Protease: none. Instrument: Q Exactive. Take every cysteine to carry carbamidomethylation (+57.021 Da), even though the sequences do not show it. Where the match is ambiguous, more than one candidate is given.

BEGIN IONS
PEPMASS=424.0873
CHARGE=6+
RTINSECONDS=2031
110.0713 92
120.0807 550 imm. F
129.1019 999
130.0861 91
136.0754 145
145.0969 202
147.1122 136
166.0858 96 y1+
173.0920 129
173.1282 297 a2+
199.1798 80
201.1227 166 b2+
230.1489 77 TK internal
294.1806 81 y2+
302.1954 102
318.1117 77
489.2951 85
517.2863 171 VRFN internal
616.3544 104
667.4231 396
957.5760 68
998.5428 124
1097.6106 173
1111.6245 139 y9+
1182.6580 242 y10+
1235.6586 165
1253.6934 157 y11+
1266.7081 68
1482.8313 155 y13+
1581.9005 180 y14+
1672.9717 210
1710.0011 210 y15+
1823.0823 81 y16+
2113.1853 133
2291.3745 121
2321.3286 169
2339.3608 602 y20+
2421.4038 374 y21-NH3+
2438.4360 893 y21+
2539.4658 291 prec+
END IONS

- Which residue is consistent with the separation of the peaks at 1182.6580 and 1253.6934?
  The peaks are 71.0354 apart, matching alanine (A) with residue mass 71.0371.

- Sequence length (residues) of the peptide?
  Residue count: 22.

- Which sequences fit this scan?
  {"TVRFNVLKVTKAAGTKKQFQKF": 0.99}